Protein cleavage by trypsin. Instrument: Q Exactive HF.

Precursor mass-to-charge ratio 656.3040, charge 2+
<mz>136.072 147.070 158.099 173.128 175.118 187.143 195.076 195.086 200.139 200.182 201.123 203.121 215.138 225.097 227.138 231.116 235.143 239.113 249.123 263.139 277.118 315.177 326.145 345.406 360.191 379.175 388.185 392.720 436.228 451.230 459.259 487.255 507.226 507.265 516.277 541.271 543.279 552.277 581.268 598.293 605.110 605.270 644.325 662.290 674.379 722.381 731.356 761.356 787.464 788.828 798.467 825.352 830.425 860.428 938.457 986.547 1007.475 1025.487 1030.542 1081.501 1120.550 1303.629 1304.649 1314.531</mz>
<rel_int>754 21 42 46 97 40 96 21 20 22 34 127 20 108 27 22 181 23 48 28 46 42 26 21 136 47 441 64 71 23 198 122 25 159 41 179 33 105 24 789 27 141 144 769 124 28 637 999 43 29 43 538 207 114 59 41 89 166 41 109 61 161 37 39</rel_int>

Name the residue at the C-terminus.
Arginine, written R.

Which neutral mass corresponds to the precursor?
From (m/z − 1.00728) × 2 we get 1310.593 Da.

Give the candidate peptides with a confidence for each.
(pyro)-QLYVYGPEGM(ox)R (very high, 99%)

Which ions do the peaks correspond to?
y(1): 175.118
y(3): 379.175
y(5): 605.270
y(6): 662.290
y(7): 825.352
b(3): 388.185
b(4): 487.255
y(3)-CH4SO: 315.177
y(5)-CH4SO: 541.271
y(6)-CH4SO: 598.293
y(7)-CH4SO: 761.356
y(8)-CH4SO: 860.428
a(3): 360.191
a(4): 459.259